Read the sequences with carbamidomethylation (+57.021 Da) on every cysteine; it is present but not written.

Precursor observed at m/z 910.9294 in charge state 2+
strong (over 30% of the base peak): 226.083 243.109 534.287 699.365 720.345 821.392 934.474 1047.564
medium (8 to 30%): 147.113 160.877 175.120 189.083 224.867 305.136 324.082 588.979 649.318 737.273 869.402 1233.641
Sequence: NQDTEDALLTADSAQTK
Assignment confidence: 99%
Calculated mass: 1819.8436 Da; Precursor error: +0.4 ppm; Matched intensity: 70%; Source protein: Zinc finger protein 217 (ZNF217, O75362); Protein positions: 539-555; Precursor neutral mass: 1819.844 Da; Order not fixed by the main ion series: N1-Q2, D3-E5, D6-A7, S13-T16
Peak assignments:
- y1, 147.11
- b2-NH3, 226.08
- b2, 243.11
- y5, 534.29
- y6, 649.32
- y7, 720.35
- y8, 821.39
- y9, 934.47
- y10, 1047.56
- y12, 1233.64

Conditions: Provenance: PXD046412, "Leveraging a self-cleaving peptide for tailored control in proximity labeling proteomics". Species of origin: Homo sapiens. Recorded for this sample: material: cells; extract: streptavidin pull-down of biotinylated proteins. Protease for the digest: trypsin. Data acquired on Q Exactive HF. Fragment peaks have been charge-reduced to 1+ wherever their charge could be determined.